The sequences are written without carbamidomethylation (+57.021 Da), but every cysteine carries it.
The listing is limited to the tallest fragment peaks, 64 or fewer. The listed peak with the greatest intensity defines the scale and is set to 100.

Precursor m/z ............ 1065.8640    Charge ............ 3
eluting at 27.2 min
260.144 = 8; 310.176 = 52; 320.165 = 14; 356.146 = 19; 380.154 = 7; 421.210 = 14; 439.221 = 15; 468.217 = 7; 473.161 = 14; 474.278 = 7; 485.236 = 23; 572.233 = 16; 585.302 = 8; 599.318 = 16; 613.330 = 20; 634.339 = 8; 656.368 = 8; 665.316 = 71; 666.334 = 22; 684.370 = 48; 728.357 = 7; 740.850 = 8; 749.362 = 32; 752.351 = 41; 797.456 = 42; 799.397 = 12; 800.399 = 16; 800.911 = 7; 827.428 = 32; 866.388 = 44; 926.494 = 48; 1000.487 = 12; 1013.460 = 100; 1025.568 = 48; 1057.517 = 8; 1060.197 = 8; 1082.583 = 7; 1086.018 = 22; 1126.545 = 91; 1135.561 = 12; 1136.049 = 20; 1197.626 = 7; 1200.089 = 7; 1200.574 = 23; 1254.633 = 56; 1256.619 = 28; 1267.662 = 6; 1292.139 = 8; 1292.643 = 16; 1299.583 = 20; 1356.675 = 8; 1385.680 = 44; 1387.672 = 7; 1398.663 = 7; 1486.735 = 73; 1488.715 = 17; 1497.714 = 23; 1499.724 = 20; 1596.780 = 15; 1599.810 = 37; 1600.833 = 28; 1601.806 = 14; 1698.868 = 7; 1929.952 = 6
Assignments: 260.144 (internal-MK), 310.176 (y2+), 356.146 (internal-PEE), 421.210 (y3-H2O+), 439.221 (y3+), 468.217 (b5-NH3+), 474.278 (internal-LTMK), 485.236 (b5+), 613.330 (b6+), 634.339 (b13++), 665.316 (y5+), 684.370 (b7+), 740.850 (b15-NH3++), 749.362 (b15++), 752.351 (y6+), 797.456 (b8+), 800.399 (y13++), 866.388 (y7+), 926.494 (b9+), 1000.487 (y17++), 1013.460 (y8+), 1025.568 (b10+), 1057.517 (y18++), 1060.197 (precursor-NH3+++), 1082.583 (b11+), 1086.018 (y19++), 1126.545 (y9+), 1135.561 (y20++), 1200.089 (y21++), 1254.633 (y10+), 1256.619 (y22++), 1267.662 (b13+), 1292.139 (y23++), 1292.643 (y23++ M+1), 1385.680 (y11+), 1486.735 (y12+), 1497.714 (b15+), 1596.780 (b16+), 1599.810 (y13+), 1698.868 (y14+)
Matches:
1. VVGNDKALEVGNADDVLTMKIFNSPEEYK | 99%
PTMs: none
Observed mass: 3194.570 Da
Order not shown by the fragments: V1-D5, P25-E26, Y28-K29

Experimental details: Digestion: trypsin. Instrument: Q Exactive HF (fragmentation by HCD).